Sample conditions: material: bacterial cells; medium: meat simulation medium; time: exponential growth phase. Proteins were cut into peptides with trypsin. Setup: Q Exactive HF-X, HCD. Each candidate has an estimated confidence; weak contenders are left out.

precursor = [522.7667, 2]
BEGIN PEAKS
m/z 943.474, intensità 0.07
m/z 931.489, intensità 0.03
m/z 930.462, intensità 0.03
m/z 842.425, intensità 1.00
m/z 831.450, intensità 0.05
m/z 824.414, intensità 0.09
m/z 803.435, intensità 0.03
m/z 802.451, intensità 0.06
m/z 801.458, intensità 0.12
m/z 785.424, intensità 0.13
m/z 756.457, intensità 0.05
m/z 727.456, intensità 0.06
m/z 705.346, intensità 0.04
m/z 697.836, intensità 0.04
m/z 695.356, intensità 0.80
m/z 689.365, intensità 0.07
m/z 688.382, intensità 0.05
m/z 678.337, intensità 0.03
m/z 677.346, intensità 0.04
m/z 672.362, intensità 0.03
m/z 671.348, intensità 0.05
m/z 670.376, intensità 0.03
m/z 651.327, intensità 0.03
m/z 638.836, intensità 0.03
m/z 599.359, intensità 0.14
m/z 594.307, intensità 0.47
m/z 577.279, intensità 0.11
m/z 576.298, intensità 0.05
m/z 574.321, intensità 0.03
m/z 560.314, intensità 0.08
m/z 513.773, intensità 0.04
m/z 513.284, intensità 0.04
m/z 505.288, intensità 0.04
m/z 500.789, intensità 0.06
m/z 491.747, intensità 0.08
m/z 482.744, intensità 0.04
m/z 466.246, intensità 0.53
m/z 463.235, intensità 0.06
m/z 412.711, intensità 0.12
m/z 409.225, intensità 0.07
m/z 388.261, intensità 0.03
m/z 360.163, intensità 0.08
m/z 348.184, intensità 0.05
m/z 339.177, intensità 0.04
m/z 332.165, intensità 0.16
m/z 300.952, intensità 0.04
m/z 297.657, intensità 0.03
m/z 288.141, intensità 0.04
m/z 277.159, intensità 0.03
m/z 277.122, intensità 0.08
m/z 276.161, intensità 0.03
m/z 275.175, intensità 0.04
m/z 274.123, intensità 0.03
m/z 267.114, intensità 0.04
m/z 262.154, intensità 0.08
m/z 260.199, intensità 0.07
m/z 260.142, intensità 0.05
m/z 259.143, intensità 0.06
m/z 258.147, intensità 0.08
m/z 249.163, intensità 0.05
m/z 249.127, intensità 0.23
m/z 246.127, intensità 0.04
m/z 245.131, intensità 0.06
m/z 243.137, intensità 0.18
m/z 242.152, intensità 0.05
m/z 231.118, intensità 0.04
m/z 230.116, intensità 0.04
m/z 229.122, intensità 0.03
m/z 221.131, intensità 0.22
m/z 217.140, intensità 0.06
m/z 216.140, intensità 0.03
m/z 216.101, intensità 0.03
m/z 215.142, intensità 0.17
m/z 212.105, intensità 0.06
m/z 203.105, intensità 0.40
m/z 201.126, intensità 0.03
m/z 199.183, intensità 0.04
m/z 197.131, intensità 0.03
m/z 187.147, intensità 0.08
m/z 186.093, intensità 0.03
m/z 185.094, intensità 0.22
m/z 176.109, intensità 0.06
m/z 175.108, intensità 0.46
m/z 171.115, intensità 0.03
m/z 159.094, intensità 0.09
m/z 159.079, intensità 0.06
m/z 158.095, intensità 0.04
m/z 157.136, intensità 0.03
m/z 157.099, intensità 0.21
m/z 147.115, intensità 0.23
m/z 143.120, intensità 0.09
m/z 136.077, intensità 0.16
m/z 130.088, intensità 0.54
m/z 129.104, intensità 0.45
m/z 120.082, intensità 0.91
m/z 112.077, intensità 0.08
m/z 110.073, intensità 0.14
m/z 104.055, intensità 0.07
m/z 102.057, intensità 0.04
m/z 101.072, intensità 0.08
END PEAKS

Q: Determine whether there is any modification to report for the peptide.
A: Negative.

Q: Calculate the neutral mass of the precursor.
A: 1043.519 Da, i.e. (m/z − 1.00728) × 2.

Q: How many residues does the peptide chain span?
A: Peptide length = 9 residues.

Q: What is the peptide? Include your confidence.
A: TTFTQGFSR
P(correct): 99%

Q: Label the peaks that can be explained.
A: 101.072 = Imm-Q, 120.082 = Imm-F, 158.095 = y1-NH3, 175.108 = a2, 176.109 = a2 isotope, 185.094 = b2-H2O, 203.105 = b2, 212.105 = int TQ-H2O, 221.131 = int TF-CO, 230.116 = int TQ, 231.118 = int TF-H2O, 249.127 = int TF, 262.154 = y2, 297.657 = y5++, 332.165 = b3-H2O, 339.177 = y6-H2O++, 348.184 = y6++, 409.225 = y3, 412.711 = y7-H2O++, 463.235 = y8-H2O++, 466.246 = y4, 576.298 = y5-H2O, 577.279 = y5-NH3, 594.307 = y5, 677.346 = y6-H2O, 695.356 = y6, 824.414 = y7-H2O, 842.425 = y7, 943.474 = y8

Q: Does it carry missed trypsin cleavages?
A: No missed cleavages.

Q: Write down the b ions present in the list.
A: b2.

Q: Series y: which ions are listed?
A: y2, y3, y4, y5, y6, y7 and y8.